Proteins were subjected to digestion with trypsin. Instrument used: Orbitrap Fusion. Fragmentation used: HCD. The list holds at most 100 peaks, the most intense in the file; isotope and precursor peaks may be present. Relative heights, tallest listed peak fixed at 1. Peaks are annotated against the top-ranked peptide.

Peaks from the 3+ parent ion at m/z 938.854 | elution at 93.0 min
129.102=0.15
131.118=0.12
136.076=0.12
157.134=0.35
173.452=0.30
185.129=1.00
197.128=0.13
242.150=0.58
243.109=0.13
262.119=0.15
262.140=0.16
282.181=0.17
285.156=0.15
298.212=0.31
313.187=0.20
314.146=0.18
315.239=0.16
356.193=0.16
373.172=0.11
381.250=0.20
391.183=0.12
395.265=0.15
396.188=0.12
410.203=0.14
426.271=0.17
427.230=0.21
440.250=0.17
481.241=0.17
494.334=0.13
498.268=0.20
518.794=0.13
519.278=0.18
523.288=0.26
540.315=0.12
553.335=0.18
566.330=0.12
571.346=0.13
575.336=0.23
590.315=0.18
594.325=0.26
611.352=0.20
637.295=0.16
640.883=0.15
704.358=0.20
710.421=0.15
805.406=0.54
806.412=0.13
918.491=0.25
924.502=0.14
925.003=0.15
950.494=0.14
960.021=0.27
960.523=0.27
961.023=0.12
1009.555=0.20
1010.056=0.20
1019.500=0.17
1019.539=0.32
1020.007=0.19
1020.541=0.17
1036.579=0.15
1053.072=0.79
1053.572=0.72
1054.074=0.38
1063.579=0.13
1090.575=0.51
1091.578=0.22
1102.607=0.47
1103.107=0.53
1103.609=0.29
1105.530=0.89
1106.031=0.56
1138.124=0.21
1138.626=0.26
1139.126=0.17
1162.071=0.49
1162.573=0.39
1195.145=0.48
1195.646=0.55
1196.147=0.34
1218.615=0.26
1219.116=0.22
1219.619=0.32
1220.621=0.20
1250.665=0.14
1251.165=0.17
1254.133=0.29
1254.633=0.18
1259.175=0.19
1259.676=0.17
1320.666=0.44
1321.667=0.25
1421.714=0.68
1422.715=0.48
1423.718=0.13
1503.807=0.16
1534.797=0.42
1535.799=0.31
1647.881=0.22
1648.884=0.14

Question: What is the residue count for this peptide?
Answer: The peptide has 27 residues.

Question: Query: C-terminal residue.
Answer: That is lysine (K).

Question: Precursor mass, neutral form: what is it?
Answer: Take the m/z, subtract 1.00728, multiply what remains by 3, and you get 2813.540 Da.

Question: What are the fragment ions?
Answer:
262.140 y2 +DK
391.183 y3 +E
519.278 y4 +K
590.315 y5 +A
704.358 y6 +N
805.406 y7 +T
918.491 y8 +I
1019.539 y9 +T
1090.575 y10 +A
1320.666 y12 +TE
1421.714 y13 +T
1534.797 y14 +L
1647.881 y15 +L
924.502 y17++ +SL
960.021 y18++ +A
1009.555 y19++ +V
1053.072 y20++ +S
1102.607 y21++ +V
1138.124 y22++ +A
1195.145 y23++ +N
1259.175 y24++ +Q
185.129 b2 +IA
298.212 b3 +L
426.271 b4 +Q
540.315 b5 +N
611.352 b6 +A
710.421 b7 +V
129.102 y1-H2O
373.172 y3-H2O
1250.665 y24-NH3++
523.288 b5-NH3
594.325 b6-NH3
1036.579 b11-H2O
157.134 a2
242.150 int(LQ)
243.109 int(QN)
285.156 int(NAV)
313.187 int(ALQ)
314.146 int(QNA)
356.193 int(LQN)
427.230 int(ALQN)
806.412 y7 M+1
925.003 y17++ M+1
960.523 y18++ M+1
961.023 y18++ M+2
1010.056 y19++ M+1
1020.541 y9 M+1
1053.572 y20++ M+1
1054.074 y20++ M+2
1091.578 y10 M+1
1103.107 y21++ M+1
1103.609 y21++ M+2
1138.626 y22++ M+1
1139.126 y22++ M+2
1195.646 y23++ M+1
1196.147 y23++ M+2
1251.165 y24-NH3++ M+1
1259.676 y24++ M+1
1321.667 y12 M+1
1422.715 y13 M+1
1423.718 y13 M+2
1535.799 y14 M+1
1648.884 y15 M+1

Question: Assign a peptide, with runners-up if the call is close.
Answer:
1) IALQNAVSVASLLLTTEATITNAKEDK (0.99)

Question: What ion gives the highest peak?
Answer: m/z 185.129 = b2; the first 2 residues (IA), charge 1+.